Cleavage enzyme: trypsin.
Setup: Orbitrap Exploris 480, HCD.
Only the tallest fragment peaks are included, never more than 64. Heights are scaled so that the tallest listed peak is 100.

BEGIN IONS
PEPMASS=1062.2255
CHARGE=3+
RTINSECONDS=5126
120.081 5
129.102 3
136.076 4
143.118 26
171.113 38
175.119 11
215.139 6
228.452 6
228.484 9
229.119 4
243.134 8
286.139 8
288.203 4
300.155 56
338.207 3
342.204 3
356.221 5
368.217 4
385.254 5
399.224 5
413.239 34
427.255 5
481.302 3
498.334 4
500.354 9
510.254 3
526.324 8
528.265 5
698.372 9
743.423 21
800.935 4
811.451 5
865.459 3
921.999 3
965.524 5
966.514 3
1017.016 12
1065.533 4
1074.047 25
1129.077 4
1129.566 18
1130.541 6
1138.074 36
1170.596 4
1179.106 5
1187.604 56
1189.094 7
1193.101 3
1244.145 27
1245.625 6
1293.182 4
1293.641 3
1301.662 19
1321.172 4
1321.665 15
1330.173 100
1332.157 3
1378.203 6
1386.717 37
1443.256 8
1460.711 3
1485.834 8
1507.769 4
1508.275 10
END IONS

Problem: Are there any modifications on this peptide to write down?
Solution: No reportable modification.

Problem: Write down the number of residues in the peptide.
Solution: Its length is 28 residues.

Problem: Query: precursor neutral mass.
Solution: 3183.655 Da, i.e. (m/z − 1.00728) × 3.

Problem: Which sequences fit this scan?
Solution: AVELLGDIVQNCSLEDSQIEKERDVILR (99%)

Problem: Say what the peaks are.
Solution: 1330.173 is y23²⁺; 300.155 is b3; 1187.604 is y20²⁺; 171.113 is b2; 1386.717 is y24²⁺; 1138.074 is y19²⁺; 413.239 is b4; 1244.145 is y21²⁺; 143.118 is a2; 1074.047 is y18²⁺; 743.423 is y12²⁺; 1301.662 is y22²⁺; 1129.566 is y19-NH3²⁺; 1321.665 is y23-NH3²⁺; 1017.016 is y17²⁺; 175.119 is y1; 1508.275 is y26²⁺ M+1; 500.354 is y4; 698.372 is b7; 526.324 is b5; 243.134 is int(EL); 1485.834 is y12; 286.139 is int(LGD); 1443.256 is y25²⁺; 1378.203 is y24-NH3²⁺; 215.139 is int(EL-CO); 399.224 is int(LLGD); 965.524 is y16²⁺; 811.451 is b8; 1507.769 is y26²⁺; 1321.172 is y23-H2O²⁺; 1065.533 is y18-NH3²⁺; 800.935 is y13²⁺; 229.119 is int(VE); 288.203 is y2; 865.459 is y14²⁺; 342.204 is int(VEL); 921.999 is y15²⁺

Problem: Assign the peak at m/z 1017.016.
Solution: Ion: y17²⁺. m/z: 1017.016. Corresponds to the last 17 residues (CSLEDSQIEKERDVILR), charge 2+.

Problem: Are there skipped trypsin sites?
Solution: It contains 2, located after K21 and R23.